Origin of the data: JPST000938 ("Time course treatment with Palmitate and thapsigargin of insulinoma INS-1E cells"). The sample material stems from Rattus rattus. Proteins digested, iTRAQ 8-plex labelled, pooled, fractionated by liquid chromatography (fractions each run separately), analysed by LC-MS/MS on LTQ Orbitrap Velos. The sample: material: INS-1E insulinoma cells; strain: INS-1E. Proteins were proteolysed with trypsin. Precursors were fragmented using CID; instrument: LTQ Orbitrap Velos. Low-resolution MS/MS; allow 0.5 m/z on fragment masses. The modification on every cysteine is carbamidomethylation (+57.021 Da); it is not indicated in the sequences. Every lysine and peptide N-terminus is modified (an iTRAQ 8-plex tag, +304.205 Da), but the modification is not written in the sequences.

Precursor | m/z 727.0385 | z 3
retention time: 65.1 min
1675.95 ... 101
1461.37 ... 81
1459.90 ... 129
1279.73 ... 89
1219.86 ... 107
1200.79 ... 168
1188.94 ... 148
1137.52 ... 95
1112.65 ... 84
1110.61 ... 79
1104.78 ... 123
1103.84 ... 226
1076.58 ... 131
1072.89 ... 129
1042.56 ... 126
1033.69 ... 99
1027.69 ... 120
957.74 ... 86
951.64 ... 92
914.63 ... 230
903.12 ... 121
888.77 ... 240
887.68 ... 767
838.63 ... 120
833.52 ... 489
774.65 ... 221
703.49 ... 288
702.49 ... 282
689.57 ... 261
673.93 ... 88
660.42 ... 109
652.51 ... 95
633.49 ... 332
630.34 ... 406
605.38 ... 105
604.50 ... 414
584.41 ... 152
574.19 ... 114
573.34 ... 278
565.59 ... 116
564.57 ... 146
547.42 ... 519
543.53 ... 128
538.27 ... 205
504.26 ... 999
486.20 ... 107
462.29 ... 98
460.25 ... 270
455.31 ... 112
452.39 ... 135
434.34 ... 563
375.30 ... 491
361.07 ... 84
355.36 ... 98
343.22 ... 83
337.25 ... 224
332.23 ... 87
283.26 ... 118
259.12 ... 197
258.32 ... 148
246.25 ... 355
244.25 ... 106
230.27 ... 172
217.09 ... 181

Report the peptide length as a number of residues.
17 residues long.

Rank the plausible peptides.
ELGLGLSEDQISEEEAR (prob. 0.99)

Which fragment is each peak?
246.25 is y2, 375.30 is y3, 434.34 is b1, 504.26 is y4, 543.53 is b8-H2O^2+, 547.42 is b2, 604.50 is b3, 605.38 is b3 iso1, 633.49 is y5, 673.93 is b10^2+, 689.57 is a4, 702.49 is y6-H2O, 703.49 is y12^2+ or y6-NH3, 774.65 is b5, 833.52 is y7, 838.63 is b13^2+, 887.68 is b6, 888.77 is b6 iso1, 903.12 is b14^2+, 1076.58 is y9, 1103.84 is b8, 1104.78 is b8 iso1, 1200.79 is b9-H2O, 1459.90 is b11, 1675.95 is b13

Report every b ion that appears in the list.
b1, b2, b3, b5, b6, b8, b10, b11, b13 and b14.

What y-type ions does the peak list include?
y2, y3, y4, y5, y7 and y9.